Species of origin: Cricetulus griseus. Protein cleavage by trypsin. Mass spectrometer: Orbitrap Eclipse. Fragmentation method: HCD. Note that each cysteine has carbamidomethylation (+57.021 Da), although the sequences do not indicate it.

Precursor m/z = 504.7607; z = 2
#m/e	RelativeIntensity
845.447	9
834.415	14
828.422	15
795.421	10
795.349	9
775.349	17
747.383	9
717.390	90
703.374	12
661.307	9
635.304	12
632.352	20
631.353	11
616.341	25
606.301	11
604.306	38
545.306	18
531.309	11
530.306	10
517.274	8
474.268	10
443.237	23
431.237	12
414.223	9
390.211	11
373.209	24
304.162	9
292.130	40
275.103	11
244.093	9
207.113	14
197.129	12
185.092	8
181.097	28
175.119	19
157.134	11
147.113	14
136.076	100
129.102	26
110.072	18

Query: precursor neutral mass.
The calculation (m/z − 1.00728) × 2 returns 1007.507 Da.

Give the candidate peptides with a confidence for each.
1. YQLSSTGPR: 99%

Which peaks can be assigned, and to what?
y1 (175.119); y5 (517.274); y6 (604.306); y7 (717.390); y8 (845.447); b2 (292.130); y4-17^2+ (207.113); y8-17 (828.422); y8-18^2+ (414.223); b2-17 (275.103); imm(Y) (136.076)

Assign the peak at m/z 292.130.
The ion b2 gives the peak at m/z 292.130; it corresponds to the first 2 residues (YQ), charge 1+.

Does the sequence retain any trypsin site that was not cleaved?
Count: 0.

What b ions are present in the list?
b2.